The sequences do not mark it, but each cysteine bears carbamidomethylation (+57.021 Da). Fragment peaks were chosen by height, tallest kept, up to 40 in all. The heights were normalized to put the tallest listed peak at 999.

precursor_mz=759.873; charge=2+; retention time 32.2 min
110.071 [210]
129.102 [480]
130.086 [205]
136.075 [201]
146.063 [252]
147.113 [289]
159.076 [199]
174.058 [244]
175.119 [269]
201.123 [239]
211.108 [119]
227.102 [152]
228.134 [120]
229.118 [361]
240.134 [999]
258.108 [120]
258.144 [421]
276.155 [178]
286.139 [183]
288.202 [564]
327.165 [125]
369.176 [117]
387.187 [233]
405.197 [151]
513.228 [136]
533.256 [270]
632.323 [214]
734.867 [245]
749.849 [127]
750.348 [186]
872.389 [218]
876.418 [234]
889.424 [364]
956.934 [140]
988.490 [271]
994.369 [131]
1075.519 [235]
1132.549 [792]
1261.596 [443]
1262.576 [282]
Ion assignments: 147.113 -> y1+ +K; 276.155 -> y2+ +E; 405.197 -> y3+ +E; 533.256 -> y4+ +Q; 632.323 -> y5+ +V; 889.424 -> y7+ +QE; 988.490 -> y8+ +V; 1075.519 -> y9+ +S; 1132.549 -> y10+ +G; 1261.596 -> y11+ +E; 159.076 -> b2+ +GT; 258.144 -> b3+ +V; 387.187 -> b4+ +E; 129.102 -> y1-H2O+; 130.086 -> y1-NH3+; 872.389 -> y7-NH3+; 240.134 -> b3-H2O+; 369.176 -> b4-H2O+; 513.228 -> b6-H2O+; 201.123 -> int(TV); 211.108 -> int(VE-H2O); 228.134 -> int(VQ); 229.118 -> int(VE); 258.108 -> int(QE); 286.139 -> int(VEG)
Peptide call: GTVEGSVQEVQEEK - near certain, 99%
PTMs: none
Bonds covered: 11 of 13
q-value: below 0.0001
Protein: PHD finger protein 24 (Phf24, Q80TL4)
Protein positions: 46-59
Taxon: Mus musculus
Measured neutral mass: 1517.731 Da
Order taken from the database: G1-T2, Q8-E9

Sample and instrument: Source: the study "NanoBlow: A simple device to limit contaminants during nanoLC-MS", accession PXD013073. Taxonomy: Mus musculus. Sample conditions: material: brain tryptic digest; dose: 100 ng peptide injected. Digestion of the proteins employed trypsin. The peptide ions were fragmented by HCD; the mass spectrometer was Q Exactive.